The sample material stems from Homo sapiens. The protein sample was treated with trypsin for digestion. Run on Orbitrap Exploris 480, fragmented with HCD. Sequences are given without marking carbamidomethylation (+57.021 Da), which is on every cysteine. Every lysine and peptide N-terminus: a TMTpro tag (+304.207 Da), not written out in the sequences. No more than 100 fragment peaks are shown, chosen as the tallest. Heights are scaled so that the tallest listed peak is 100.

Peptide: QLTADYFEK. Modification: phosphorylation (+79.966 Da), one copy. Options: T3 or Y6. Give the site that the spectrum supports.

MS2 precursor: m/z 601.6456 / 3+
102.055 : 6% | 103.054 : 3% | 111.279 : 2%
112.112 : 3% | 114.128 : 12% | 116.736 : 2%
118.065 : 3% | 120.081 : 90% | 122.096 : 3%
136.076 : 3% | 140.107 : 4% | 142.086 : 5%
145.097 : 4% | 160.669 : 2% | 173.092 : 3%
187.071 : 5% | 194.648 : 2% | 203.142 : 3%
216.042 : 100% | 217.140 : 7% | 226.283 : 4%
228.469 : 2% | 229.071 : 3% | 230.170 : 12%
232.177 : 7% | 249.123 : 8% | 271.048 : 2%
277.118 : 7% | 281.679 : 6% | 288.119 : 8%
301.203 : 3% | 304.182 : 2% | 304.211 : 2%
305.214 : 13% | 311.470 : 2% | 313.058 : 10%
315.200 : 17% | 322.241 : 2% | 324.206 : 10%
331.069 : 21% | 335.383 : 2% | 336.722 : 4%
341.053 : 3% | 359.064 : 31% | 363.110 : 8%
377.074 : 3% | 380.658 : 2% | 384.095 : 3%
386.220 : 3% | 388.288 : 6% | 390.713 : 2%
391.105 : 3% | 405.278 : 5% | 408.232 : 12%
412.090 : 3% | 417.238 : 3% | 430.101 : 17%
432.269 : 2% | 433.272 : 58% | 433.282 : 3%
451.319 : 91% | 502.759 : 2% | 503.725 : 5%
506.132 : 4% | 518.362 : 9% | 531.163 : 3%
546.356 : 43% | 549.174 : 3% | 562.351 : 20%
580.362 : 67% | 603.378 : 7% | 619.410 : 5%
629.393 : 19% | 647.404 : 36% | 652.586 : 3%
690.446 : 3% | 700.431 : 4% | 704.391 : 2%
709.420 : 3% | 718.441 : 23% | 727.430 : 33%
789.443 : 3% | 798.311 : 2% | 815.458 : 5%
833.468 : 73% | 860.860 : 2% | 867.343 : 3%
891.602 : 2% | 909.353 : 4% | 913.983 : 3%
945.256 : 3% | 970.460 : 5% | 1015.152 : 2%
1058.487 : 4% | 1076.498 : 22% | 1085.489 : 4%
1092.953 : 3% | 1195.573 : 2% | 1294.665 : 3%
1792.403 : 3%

Y6 bears the modification, and the peptide is QLTADY[Phospho]FEK. Take b3 at 647.404, b4 at 718.441 and b5 at 833.468: this evidence fits Y6 and not T3.

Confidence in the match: 0.99
Ion assignments: immonium E at 102.06, immonium F at 120.08, immonium Y at 136.08, TA-CO internal at 145.10, TA internal at 173.09, AD internal at 187.07, immonium Y(ph) at 216.04, FE-CO internal at 249.12, FE internal at 277.12, y2-H2O^2+ at 281.68, TAD internal at 288.12, cleaved tag at 305.21, DY[Phospho]-CO internal at 331.07, DY[Phospho] internal at 359.06, Y[Phospho]F-CO internal at 363.11, Y[Phospho]F internal at 391.11, a1 at 405.28, ADY[Phospho] internal at 430.10, b1 at 433.27, y1 at 451.32, DY[Phospho]F internal at 506.13, a2 at 518.36, b2 at 546.36, y2-H2O at 562.35, y2 at 580.36, a3 at 619.41, b3-H2O at 629.39, b3 at 647.40, a4 at 690.45, b4-H2O at 700.43, y3-H2O at 709.42, b4 at 718.44, y3 at 727.43, b5-H2O at 815.46, b5 at 833.47, y4 at 970.46, b6-H2O at 1058.49, b6 at 1076.50, y5 at 1085.49